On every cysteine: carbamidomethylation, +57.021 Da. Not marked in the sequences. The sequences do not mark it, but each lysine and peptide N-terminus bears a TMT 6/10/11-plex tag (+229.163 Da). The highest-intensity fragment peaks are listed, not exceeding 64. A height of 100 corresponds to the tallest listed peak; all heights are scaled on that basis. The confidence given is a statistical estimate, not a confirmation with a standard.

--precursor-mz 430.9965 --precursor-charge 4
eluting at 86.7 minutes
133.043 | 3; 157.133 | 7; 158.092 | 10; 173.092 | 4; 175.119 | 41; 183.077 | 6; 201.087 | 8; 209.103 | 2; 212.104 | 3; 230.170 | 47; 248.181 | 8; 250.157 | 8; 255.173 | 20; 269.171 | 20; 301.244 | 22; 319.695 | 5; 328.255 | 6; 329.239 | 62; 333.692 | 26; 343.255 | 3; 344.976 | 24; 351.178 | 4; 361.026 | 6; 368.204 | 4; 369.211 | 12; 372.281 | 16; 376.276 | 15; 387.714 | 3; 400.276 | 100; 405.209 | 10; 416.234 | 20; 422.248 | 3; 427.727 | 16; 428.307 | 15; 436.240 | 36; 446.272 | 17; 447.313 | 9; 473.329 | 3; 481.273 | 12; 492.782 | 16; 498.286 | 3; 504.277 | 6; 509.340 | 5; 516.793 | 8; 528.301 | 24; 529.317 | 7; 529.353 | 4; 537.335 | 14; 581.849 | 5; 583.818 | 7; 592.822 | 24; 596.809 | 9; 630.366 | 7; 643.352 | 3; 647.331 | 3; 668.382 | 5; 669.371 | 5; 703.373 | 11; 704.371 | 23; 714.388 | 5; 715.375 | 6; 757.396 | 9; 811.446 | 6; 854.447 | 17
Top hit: VVTCAHRYEK 99%
Modifications: only the fixed ones | Elemental formula: C70[13C]8H127N19[15N]2O20S | Error: +4.2 ppm | From protein: Integrin alpha-6 (ITGA6, P23229) | Observed mass: 1719.957 Da | Order not shown by the fragments: H6-R7, Y8-E9
Ions assigned:
133.043 | 3 C(cam) immonium; 157.133 | 7 n/a; 158.092 | 10 n/a; 173.092 | 4 n/a; 175.119 | 41 n/a; 183.077 | 6 n/a; 201.087 | 8 n/a; 209.103 | 2 n/a; 212.104 | 3 n/a; 230.170 | 47 tag ion; 248.181 | 8 n/a; 250.157 | 8 n/a; 255.173 | 20 n/a; 269.171 | 20 n/a; 301.244 | 22 a1; 319.695 | 5 n/a; 328.255 | 6 n/a; 329.239 | 62 b1; 333.692 | 26 n/a; 343.255 | 3 n/a; 344.976 | 24 n/a; 351.178 | 4 n/a; 361.026 | 6 n/a; 368.204 | 4 n/a; 369.211 | 12 n/a; 372.281 | 16 n/a; 376.276 | 15 y1; 387.714 | 3 n/a; 400.276 | 100 n/a; 405.209 | 10 n/a; 416.234 | 20 n/a; 422.248 | 3 n/a; 427.727 | 16 n/a; 428.307 | 15 b2; 436.240 | 36 n/a; 446.272 | 17 n/a; 447.313 | 9 n/a; 473.329 | 3 n/a; 481.273 | 12 y5²⁺; 492.782 | 16 n/a; 498.286 | 3 n/a; 504.277 | 6 n/a; 509.340 | 5 n/a; 516.793 | 8 y6²⁺; 528.301 | 24 n/a; 529.317 | 7 n/a; 529.353 | 4 b3; 537.335 | 14 n/a; 581.849 | 5 n/a; 583.818 | 7 n/a; 592.822 | 24 n/a; 596.809 | 9 y7²⁺; 630.366 | 7 n/a; 643.352 | 3 n/a; 647.331 | 3 y8²⁺; 668.382 | 5 y3; 669.371 | 5 n/a; 703.373 | 11 n/a; 704.371 | 23 n/a; 714.388 | 5 n/a; 715.375 | 6 n/a; 757.396 | 9 n/a; 811.446 | 6 n/a; 854.447 | 17 n/a

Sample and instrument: In terms of species, the sample is from Homo sapiens. Proteins were proteolysed with trypsin. Instrument: Q Exactive; fragmentation: HCD.